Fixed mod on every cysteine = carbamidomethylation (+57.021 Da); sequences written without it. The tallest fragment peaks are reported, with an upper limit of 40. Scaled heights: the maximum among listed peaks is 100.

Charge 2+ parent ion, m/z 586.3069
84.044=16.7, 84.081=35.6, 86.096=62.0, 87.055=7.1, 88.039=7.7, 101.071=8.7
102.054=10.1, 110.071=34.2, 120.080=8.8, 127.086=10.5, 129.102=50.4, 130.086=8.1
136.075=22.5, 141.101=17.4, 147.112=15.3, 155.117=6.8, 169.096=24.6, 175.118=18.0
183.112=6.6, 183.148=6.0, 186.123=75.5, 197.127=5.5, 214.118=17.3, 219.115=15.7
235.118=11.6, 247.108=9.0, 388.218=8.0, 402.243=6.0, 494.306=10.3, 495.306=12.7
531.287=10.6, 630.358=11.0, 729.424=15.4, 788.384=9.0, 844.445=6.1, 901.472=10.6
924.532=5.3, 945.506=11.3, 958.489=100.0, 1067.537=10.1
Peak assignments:
y1	175.118
y3	402.243
y4	531.287
y5	630.358
y6	729.424
y7	844.445
y8	901.472
y9	958.489
b2	214.118
a1	87.055
a2	186.123
Imm-E-H2O	84.044
Imm-D	88.039
Imm-Q	101.071
Imm-E	102.054
Sequence: NVGGDVVEQVR (firm)
Modified residues: none; Elemental formula: C48H82N16O18; Cleavages seen: 8 of 10; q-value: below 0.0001; Residues the ladder does not order: N1-V2, Q9-V10

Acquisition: The sample was sourced from Mytilus edulis. Sample conditions: material: digestive gland mitochondria; extract: phosphoprotein enrichment; treatment: normoxic control. Protein cleavage by trypsin. The peptides were measured on Q Exactive.